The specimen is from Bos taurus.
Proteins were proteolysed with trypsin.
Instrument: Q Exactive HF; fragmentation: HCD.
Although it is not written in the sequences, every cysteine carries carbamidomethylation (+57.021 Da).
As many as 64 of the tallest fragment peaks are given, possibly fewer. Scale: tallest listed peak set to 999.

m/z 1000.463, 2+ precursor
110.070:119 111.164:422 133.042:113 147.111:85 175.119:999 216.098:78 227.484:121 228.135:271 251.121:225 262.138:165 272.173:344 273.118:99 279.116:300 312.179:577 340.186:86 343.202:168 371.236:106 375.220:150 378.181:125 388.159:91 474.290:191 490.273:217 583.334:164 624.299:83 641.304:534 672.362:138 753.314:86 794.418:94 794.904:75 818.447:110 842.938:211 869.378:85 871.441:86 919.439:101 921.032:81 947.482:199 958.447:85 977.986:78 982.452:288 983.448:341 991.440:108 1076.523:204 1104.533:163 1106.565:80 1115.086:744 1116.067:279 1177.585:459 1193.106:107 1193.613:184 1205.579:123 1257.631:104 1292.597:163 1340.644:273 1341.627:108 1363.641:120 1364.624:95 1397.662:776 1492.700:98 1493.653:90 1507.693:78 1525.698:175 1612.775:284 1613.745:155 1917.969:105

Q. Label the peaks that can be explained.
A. 175.119 y1 | 272.173 y2 | 490.273 y4 | 818.447 y7 | 947.482 y8 | 1076.523 y9 | 1177.585 y10 | 1340.644 y11 | 1397.662 y12 | 1612.775 y14 | 228.135 b2 | 388.159 b3 | 1507.693 y13-H2O | 991.440 prec-H2O++ | 273.118 SQG internal | 133.042 imm(C(cam))

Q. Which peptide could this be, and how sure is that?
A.
1. LNCSQGYTEENTIFAPR [99%]